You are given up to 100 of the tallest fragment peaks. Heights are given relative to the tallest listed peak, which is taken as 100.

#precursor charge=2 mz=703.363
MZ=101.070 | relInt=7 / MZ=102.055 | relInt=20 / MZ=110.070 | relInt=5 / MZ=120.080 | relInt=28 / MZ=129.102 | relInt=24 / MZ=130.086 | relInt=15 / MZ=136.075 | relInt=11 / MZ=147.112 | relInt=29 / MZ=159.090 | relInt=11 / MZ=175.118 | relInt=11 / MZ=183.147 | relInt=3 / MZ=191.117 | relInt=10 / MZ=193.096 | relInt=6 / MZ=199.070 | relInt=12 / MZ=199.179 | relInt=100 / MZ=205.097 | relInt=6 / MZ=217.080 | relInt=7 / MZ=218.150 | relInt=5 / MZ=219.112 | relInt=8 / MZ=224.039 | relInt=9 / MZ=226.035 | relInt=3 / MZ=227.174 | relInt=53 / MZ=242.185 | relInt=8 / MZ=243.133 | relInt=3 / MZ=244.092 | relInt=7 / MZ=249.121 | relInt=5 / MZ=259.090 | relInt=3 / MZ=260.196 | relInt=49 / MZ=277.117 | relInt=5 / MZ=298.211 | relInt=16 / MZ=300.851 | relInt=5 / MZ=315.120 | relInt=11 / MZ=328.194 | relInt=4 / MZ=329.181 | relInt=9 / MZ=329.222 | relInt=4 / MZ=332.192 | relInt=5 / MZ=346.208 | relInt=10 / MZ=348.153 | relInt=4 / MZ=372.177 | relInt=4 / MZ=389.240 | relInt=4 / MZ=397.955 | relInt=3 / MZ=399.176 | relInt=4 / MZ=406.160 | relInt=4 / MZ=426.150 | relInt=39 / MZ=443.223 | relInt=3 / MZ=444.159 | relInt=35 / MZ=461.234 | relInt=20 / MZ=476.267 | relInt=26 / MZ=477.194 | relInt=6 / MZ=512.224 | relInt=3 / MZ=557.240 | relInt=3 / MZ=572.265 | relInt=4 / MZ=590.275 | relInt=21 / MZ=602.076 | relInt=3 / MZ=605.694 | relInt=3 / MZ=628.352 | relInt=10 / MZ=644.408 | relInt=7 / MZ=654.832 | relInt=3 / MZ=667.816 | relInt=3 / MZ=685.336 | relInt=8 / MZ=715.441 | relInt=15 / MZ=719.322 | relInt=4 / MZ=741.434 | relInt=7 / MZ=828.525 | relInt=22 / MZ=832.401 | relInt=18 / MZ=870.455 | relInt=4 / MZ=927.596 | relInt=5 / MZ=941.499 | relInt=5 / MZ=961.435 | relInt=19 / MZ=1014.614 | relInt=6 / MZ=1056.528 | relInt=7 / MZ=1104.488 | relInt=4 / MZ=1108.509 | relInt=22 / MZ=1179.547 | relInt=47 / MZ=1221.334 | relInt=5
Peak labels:
199.179  a2
227.174  b2
1179.547  y10
147.112  y1
120.080  imm. F
129.102  y1-H2O
1108.509  y9
590.275  y5
461.234  y4
102.055  imm. E
961.435  y8
832.401  y7
298.211  b3
130.086  y1-NH3
346.208  y3
191.117  internal-AF-CO
329.181  y3-NH3
219.112  internal-AF
101.070  imm. Q
244.092  internal-DQ
477.194  internal-AFEE
277.117  internal-FE
249.121  internal-FE-CO
218.150  y2
406.160  internal-FEE
372.177  internal-EEL
348.153  internal-AFE
328.194  y3-H2O
572.265  y5-H2O
243.133  internal-EL
443.223  y4-H2O
259.090  internal-EE
Candidates, best first:
1) LIAFEELEDQAK (confidence 99%)
Theoretical neutral mass: 1404.7137 Da; Matched intensity: 57%; Stretches of unproven order: E6-L7

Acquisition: Proteolysis was carried out with trypsin. Mass spectrometer used: Q Exactive HF.